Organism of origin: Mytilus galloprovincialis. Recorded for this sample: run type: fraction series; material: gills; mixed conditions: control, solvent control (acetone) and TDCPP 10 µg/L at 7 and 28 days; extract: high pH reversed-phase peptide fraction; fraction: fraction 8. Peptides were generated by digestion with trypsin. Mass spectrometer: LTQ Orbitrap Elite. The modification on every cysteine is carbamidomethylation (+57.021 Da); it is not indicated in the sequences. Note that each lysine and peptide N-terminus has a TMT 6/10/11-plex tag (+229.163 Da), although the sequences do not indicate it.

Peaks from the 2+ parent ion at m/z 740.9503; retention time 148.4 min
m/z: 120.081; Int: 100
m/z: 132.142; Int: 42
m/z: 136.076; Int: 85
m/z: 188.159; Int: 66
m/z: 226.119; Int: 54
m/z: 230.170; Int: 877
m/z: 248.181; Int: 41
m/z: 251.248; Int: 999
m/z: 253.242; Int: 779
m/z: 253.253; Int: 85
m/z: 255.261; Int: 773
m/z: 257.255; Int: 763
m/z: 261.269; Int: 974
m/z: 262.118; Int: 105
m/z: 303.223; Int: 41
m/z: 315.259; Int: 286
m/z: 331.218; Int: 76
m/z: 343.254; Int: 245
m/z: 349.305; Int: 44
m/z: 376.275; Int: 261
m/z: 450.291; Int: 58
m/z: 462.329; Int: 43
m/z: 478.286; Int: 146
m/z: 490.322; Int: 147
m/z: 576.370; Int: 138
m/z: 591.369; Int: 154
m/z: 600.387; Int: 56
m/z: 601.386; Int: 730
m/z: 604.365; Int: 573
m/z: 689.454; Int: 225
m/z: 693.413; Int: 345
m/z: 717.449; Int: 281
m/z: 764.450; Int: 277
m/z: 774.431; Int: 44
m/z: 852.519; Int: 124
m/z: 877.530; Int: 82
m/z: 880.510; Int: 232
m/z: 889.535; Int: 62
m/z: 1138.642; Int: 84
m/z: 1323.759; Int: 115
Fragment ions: 376.275 = y1 +K | 601.386 = y3 +PQ | 764.450 = y4 +Y | 877.530 = y5 +I | 1138.642 = y7 +FN | 343.254 = b1 +I | 490.322 = b2 +F | 604.365 = b3 +N | 717.449 = b4 +I | 880.510 = b5 +Y | 315.259 = a1 | 462.329 = a2 | 576.370 = a3 | 689.454 = a4 | 852.519 = a5 | 120.081 = F immonium | 136.076 = Y immonium | 230.170 = cleaved tag
Matches:
  IFNIYPQK, 99%
PTMs: only the fixed ones
Formula: C66[13C]8H115N13[15N]2O16
Monoisotopic mass: 1479.8855 Da
Explained intensity: 45%
Bond coverage: 6 of 7
Species: Mytilus galloprovincialis
Residues the ladder does not order: P6-Q7